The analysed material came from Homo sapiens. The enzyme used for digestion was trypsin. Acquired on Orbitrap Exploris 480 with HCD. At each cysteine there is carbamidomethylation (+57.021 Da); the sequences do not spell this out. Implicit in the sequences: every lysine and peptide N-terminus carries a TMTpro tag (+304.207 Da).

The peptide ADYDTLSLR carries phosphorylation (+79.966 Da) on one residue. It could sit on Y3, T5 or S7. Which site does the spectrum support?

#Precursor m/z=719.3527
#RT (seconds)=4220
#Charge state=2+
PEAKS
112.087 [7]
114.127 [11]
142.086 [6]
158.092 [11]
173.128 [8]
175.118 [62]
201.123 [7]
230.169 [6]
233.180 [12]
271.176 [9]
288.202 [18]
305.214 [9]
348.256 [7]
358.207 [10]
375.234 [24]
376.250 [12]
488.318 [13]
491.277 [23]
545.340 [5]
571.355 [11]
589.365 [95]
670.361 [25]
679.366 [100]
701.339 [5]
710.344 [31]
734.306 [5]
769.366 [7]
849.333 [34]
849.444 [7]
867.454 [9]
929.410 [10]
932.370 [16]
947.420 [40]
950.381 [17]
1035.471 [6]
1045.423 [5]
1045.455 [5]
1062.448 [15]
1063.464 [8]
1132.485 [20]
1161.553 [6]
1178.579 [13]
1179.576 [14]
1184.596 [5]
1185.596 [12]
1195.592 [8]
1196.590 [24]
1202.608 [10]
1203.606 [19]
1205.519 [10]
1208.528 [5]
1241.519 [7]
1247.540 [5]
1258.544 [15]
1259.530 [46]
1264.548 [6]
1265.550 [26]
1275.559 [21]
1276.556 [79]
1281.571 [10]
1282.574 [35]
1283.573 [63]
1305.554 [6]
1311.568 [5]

Supporting ion data: y5+ at 589.365, b3+ at 734.306 and b4+ at 849.333. Fit: Y3, not T5. Evidence: y3+ at 375.234, y5+ at 589.365 and b4+ at 849.333. Fits Y3. Does not fit S7. The modification lies on Y3, hence ADY[Phospho]DTLSLR.

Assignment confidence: 99%
Peaks accounted for:
m/z 112.09: imm. R-NH3
m/z 158.09: y1-NH3+
m/z 173.13: int(LS-CO)
m/z 175.12: y1+
m/z 201.12: int(LS)
m/z 271.18: y2-NH3+
m/z 288.20: y2+
m/z 305.21: whole tag
m/z 348.26: a1+
m/z 358.21: y3-NH3+
m/z 375.23: y3+
m/z 376.25: b1+
m/z 488.32: y4+
m/z 491.28: b2+
m/z 571.36: y5-H2O+
m/z 589.37: y5+
m/z 670.36: p-H3PO4++
m/z 710.34: p-H2O++
m/z 734.31: b3+
m/z 849.33: b4+
m/z 929.41: y7-H2O+
m/z 932.37: b5-H2O+
m/z 947.42: y7+
m/z 950.38: b5+
m/z 1035.47: a6+
m/z 1045.42: y8-NH3+
m/z 1045.46: b6-H2O+
m/z 1062.45: y8+
m/z 1063.46: b6+
m/z 1132.49: b7-H2O+